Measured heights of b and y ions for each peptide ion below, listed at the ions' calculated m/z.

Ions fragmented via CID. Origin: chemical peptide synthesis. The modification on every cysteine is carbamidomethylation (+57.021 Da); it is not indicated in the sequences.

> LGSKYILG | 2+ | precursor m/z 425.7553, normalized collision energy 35
171.11 39 b(2)
189.12 44 y(2)
258.14 5 b(3)
297.19 2 y(5) 2+
302.21 7 y(3)
331.70 21 b(6) 2+
340.70 5 y(6) 2+
369.21 8 y(7) 2+
386.24 4 b(4)
388.24 4 b(7) 2+
465.27 7 y(4)
549.30 13 b(5)
593.37 10 y(5)
662.39 78 b(6)
680.40 100 y(6)
737.42 80 y(7)

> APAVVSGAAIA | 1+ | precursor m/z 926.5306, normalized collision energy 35
489.27 1 y(6)
525.30 2 b(6)
582.32 3 b(7)
588.34 2 y(7)
653.36 17 b(8)
724.40 40 b(9)
758.44 5 y(9)
837.48 100 b(10)
855.49 1 y(10)

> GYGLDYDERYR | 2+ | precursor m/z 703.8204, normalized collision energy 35
221.09 3 b(2)
278.11 11 b(3)
338.18 14 y(2)
369.68 3 y(5) 2+
391.20 3 b(4)
451.21 100 y(6) 2+
494.28 19 y(3)
506.22 7 b(5)
508.73 13 y(7) 2+
535.23 1 b(9) 2+
565.27 7 y(8) 2+
593.78 26 y(9) 2+
616.76 2 b(10) 2+
623.33 68 y(4)
669.29 6 b(6)
675.31 10 y(10) 2+
738.35 7 y(5)
784.31 12 b(7)
901.42 14 y(6)
913.36 4 b(8)
1016.44 3 y(7)
1069.46 10 b(9)
1186.55 2 y(9)
1232.52 8 b(10)

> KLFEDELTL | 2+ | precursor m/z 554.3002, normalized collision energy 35
233.15 41 y(2)
242.19 4 b(2)
346.23 5 y(3)
389.25 7 b(3)
438.23 3 b(7) 2+
475.28 8 y(4)
488.75 74 b(8) 2+
518.30 13 b(4)
590.30 7 y(5)
633.32 9 b(5)
719.35 7 y(6)
762.37 14 b(6)
866.41 8 y(7)
875.45 88 b(7)
976.50 100 b(8)

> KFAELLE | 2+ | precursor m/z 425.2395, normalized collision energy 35
148.06 32 y(1)
261.14 14 y(2)
276.17 2 b(2)
347.21 5 b(3)
351.71 9 b(6) 2+
374.23 7 y(3)
476.25 9 b(4)
503.27 4 y(4)
574.31 2 y(5)
589.33 21 b(5)
702.42 100 b(6)

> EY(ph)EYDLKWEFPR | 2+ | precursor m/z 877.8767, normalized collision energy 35
272.17 17 y(2)
373.08 4 b(2)
419.24 42 y(3)
488.27 2 y(7) 2+
502.12 8 b(3)
545.79 2 y(8) 2+
548.28 31 y(4)
627.32 8 y(9) 2+
665.19 3 b(4)
691.84 9 y(10) 2+
734.36 100 y(5)
780.21 13 b(5)
813.36 10 y(11) 2+
862.46 55 y(6)
893.30 12 b(6)
975.54 65 y(7)
1021.39 4 b(7)
1090.57 19 y(8)
1207.47 3 b(8)
1253.63 11 y(9)
1336.51 8 b(9)
1382.67 2 y(10)
1483.58 7 b(10)

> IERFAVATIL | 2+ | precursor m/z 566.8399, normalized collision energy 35
245.19 10 y(2)
346.23 3 y(3)
399.24 4 b(3)
417.27 7 y(4)
444.75 16 b(8) 2+
445.78 5 y(8) 2+
501.29 100 b(9) 2+
510.30 1 y(9) 2+
516.34 3 y(5)
546.30 3 b(4)
617.34 5 b(5)
716.41 22 b(6)
787.45 18 b(7)
888.49 38 b(8)
890.55 3 y(8)
1001.58 5 b(9)

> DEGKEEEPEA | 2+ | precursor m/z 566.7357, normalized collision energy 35
219.10 2 y(2)
245.08 13 b(2)
316.15 61 y(3)
430.19 3 b(4)
444.70 1 y(8) 2+
445.19 9 y(4)
457.69 9 b(8) 2+
509.22 2 y(9) 2+
522.21 48 b(9) 2+
559.24 2 b(5)
688.28 17 b(6)
703.28 4 y(6)
817.32 100 b(7)
831.37 1 y(7)
888.39 28 y(8)
914.37 3 b(8)
1043.42 2 b(9)

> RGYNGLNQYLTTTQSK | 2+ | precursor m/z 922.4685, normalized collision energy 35
362.20 7 y(3)
377.19 3 b(3)
452.23 3 b(8) 2+
463.25 24 y(4)
491.24 7 b(4)
533.76 8 b(9) 2+
548.26 8 b(5)
564.30 22 y(5)
590.30 15 b(10) 2+
592.30 2 y(10) 2+
640.82 14 b(11) 2+
648.84 8 y(11) 2+
661.34 24 b(6)
665.35 44 y(6)
677.35 7 y(12) 2+
691.35 3 b(12) 2+
734.38 12 y(13) 2+
741.87 5 b(13) 2+
775.38 27 b(7)
778.43 34 y(7)
805.90 12 b(14) 2+
815.91 14 y(14) 2+
844.42 15 y(15) 2+
849.42 24 b(15) 2+
903.44 61 b(8)
941.49 14 y(8)
1066.51 59 b(9)
1069.55 8 y(9)
1179.59 100 b(10)
1183.60 17 y(10)
1280.64 69 b(11)
1353.70 17 y(12)
1381.69 39 b(12)
1467.74 3 y(13)
1482.73 31 b(13)
1610.79 32 b(14)
1630.81 2 y(14)
1697.82 14 b(15)

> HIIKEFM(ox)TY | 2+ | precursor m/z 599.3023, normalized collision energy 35
182.08 2 y(1)
251.15 54 b(2)
283.13 10 y(2)
364.23 10 b(3)
417.69 2 y(6) 2+
430.16 3 y(3)
458.24 7 b(7) 2+
492.33 3 b(4)
508.77 14 b(8) 2+
577.23 5 y(4)
621.37 3 b(5)
706.28 1 y(5)
768.44 8 b(6)
834.37 14 y(6)
915.48 15 b(7)
947.45 100 y(7)
1016.52 2 b(8)
1060.54 17 y(8)

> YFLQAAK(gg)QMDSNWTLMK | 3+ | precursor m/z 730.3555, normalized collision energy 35
278.15 5 y(2)
311.14 47 b(2)
339.69 4 y(5) 2+
391.24 6 y(3)
396.71 2 y(6) 2+
424.22 15 b(3)
440.22 2 y(7) 2+
468.75 5 b(7) 2+
492.29 15 y(4)
497.74 5 y(8) 2+
532.78 9 b(8) 2+
552.28 15 b(4)
563.26 6 y(9) 2+
598.30 8 b(9) 2+
623.32 17 b(5)
627.29 31 y(10) 2+
655.81 16 b(10) 2+
678.36 21 y(5)
694.36 27 b(6)
699.33 13 b(11) 2+
748.36 26 y(11) 2+
756.35 8 b(12) 2+
783.87 31 y(12) 2+
792.41 10 y(6)
819.39 90 y(13) 2+
849.39 8 b(13) 2+
879.44 21 y(7)
883.42 60 y(14) 2+
899.91 5 b(14) 2+
936.49 16 b(7)
939.96 100 y(15) 2+
956.46 8 b(15) 2+
994.47 32 y(8)
1013.50 17 y(16) 2+
1021.98 5 b(16) 2+
1064.55 6 b(8)
1125.51 19 y(9)
1195.59 1 b(9)
1253.57 5 y(10)